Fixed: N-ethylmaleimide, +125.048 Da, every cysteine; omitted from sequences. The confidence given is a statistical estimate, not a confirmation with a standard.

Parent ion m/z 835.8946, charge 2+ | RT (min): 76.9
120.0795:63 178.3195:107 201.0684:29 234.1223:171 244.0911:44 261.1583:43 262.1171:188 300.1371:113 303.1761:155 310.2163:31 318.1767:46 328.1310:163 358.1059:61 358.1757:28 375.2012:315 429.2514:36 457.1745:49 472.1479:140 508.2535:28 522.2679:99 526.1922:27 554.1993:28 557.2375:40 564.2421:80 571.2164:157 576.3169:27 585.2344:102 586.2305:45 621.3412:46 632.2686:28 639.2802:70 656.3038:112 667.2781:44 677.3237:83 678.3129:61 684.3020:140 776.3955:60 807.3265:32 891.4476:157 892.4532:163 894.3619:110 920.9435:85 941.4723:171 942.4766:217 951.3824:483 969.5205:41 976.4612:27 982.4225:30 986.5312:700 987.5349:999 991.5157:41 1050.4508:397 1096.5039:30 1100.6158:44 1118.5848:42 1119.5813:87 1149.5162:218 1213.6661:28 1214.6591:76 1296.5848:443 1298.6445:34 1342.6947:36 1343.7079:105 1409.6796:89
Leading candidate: NFIFVVGSEEMDQR
Confidence: 99%
Formula: C73H111N19O24S
Error: -1.4 ppm
Intensity explained: 36%
Neutral mass: 1669.775 Da
Peptide ends: one end was not made by the enzyme
Order not fixed by the main ion series: N1-F2, E9-D12, Q13-R14
Peak labels:
m/z 303.1761: y2
m/z 807.3265: y6
m/z 894.3619: y7
m/z 951.3824: y8
m/z 1050.4508: y9
m/z 1149.5162: y10
m/z 1296.5848: y11
m/z 1409.6796: y12
m/z 262.1171: b2
m/z 375.2012: b3
m/z 522.2679: b4
m/z 621.3412: b5
m/z 358.1757: b3-NH3
m/z 976.4612: b9-NH3
m/z 234.1223: a2
m/z 120.0795: F immonium

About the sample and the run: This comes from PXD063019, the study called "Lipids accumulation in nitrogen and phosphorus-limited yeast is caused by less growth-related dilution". The study covers Yarrowia lipolytica and Rhodotorula toruloides. Conditions of this sample: strain: IFO0880; material: cells; method: label-free data-dependent acquisition, Orbitrap Fusion Lumos. Protease used: trypsin. How were the ions fragmented? By HCD.